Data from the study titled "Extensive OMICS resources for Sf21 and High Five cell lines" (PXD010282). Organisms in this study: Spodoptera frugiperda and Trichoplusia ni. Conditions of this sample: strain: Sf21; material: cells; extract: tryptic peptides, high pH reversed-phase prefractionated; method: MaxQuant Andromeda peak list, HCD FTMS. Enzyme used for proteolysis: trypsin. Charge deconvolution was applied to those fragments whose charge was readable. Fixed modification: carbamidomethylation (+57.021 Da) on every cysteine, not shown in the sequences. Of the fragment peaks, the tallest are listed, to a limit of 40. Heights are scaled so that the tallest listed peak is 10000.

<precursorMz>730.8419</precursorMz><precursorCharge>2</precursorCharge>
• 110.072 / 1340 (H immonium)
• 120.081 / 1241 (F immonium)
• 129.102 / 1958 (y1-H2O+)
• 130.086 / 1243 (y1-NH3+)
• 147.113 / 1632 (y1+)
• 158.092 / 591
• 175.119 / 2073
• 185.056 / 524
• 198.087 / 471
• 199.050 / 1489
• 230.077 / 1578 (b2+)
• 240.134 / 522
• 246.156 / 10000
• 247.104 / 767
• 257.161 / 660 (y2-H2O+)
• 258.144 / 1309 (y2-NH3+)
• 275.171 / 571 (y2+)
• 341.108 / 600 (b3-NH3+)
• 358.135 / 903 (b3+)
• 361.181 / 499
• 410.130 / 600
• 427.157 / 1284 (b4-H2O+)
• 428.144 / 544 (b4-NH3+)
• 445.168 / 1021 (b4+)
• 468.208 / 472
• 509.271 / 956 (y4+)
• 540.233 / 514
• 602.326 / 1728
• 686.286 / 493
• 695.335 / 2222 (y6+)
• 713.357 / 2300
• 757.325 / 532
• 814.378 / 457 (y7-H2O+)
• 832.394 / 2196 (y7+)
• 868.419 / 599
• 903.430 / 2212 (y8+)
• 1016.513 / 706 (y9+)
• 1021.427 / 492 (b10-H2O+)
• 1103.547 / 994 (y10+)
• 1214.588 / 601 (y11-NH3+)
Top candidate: DNQSIAHGESFQK
Match probability: 0.99
Modified residues: none; Molecular formula: C61H93N19O23; Mass error: +0.1 ppm; Matched intensity: 52%; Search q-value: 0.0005; Residues whose order the peaks leave open: D1-N2, G8-E9, S10-F11